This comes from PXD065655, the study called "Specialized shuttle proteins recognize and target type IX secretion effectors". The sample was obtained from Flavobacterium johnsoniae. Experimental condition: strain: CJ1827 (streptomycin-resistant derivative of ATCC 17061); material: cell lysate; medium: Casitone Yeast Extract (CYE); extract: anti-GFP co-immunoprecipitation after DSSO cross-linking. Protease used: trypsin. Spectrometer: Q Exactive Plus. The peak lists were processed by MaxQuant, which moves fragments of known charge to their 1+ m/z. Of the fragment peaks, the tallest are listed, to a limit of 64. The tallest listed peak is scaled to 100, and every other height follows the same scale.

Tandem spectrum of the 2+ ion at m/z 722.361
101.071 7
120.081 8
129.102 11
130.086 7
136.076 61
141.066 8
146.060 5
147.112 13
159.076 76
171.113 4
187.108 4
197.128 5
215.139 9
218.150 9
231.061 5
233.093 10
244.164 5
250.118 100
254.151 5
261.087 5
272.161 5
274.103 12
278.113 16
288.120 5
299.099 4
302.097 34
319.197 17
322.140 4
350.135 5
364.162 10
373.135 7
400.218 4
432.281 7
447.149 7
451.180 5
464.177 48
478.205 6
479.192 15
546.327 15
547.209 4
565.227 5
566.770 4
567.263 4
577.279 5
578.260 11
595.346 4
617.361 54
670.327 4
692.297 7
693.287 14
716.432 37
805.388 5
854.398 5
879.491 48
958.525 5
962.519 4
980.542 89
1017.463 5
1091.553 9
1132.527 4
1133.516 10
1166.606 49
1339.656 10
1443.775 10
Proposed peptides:
* NYE[Carbamidomethyl]TYVANITAK (0.90)
Mods: carbamidomethylation on E3
Share of listed intensity explained: 66%
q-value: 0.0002
Protein match: Tetratricopeptide repeat-containing protein (SAMN05444388_1117, A0A1M5T6F1)
Residues: 487-498
Species: Flavobacterium johnsoniae
Precursor neutral mass: 1442.707 Da
Residues whose order the peaks leave open: N1-Y2
Fragment ions:
101.071 7 none
120.081 8 none
129.102 11 y1-18
130.086 7 y1-17
136.076 61 Imm-Y
141.066 8 none
146.060 5 none
147.112 13 y1
159.076 76 none
171.113 4 int. VA
187.108 4 none
197.128 5 int. IT-18
215.139 9 int. IT
218.150 9 y2
231.061 5 none
233.093 10 none
244.164 5 none
250.118 100 a2
254.151 5 none
261.087 5 b2-17
272.161 5 none
274.103 12 none
278.113 16 b2
288.120 5 int. E[Carbamidomethyl]T
299.099 4 none
302.097 34 none
319.197 17 y3
322.140 4 int. YE[Carbamidomethyl]-28
350.135 5 int. YE[Carbamidomethyl]
364.162 10 none
373.135 7 none
400.218 4 int. ANIT
432.281 7 y4
447.149 7 b3-17
451.180 5 int. YE[Carbamidomethyl]T
464.177 48 b3
478.205 6 none
479.192 15 none
546.327 15 y5
547.209 4 b4-18
565.227 5 b4
566.770 4 none
567.263 4 none
577.279 5 none
578.260 11 none
595.346 4 none
617.361 54 y6
670.327 4 none
692.297 7 none
693.287 14 none
716.432 37 y7
805.388 5 none
854.398 5 none
879.491 48 y8
958.525 5 none
962.519 4 y9-18
980.542 89 y9
1017.463 5 none
1091.553 9 none
1132.527 4 none
1133.516 10 none
1166.606 49 y10
1339.656 10 none
1443.775 10 none